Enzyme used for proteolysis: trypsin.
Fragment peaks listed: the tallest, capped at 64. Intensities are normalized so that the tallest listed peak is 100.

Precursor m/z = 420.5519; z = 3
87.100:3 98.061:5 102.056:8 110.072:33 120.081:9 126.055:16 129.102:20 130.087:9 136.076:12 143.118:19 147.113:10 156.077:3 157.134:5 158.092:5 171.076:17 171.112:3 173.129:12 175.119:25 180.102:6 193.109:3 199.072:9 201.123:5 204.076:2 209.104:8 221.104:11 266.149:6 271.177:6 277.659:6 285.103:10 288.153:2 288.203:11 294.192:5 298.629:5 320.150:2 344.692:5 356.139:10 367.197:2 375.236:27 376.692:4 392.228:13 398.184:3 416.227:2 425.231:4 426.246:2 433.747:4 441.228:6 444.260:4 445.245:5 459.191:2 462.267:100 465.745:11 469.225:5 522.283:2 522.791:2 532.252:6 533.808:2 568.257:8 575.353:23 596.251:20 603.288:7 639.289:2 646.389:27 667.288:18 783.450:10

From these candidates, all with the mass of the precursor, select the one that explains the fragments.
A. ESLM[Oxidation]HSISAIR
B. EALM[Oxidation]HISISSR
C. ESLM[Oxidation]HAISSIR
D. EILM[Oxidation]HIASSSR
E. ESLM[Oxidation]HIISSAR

C, sequence ESLM[Oxidation]HAISSIR.

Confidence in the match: near certain
Explained peaks: 175.119 is y1; 288.203 is y2; 375.236 is y3; 462.267 is y4; 575.353 is y5; 646.389 is y6; 783.450 is y7; 392.228 is y7^2; 465.745 is y8^2; 522.283 is y9^2; 158.092 is y1-NH3; 271.177 is y2-NH3; 444.260 is y4-H2O; 445.245 is y4-NH3; 433.747 is y8-CH4SO^2; 199.072 is b2-H2O; 459.191 is b4-H2O; 596.251 is b5-H2O; 298.629 is b5-H2O^2; 667.288 is b6-H2O; 102.056 is a1; 173.129 is int SL-CO; 201.123 is int SL; 209.104 is int HA; 285.103 is int M[Oxidation]H; 356.139 is int M[Oxidation]HA; 398.184 is int LM[Oxidation]H; 469.225 is int LM[Oxidation]HA; 110.072 is Imm-H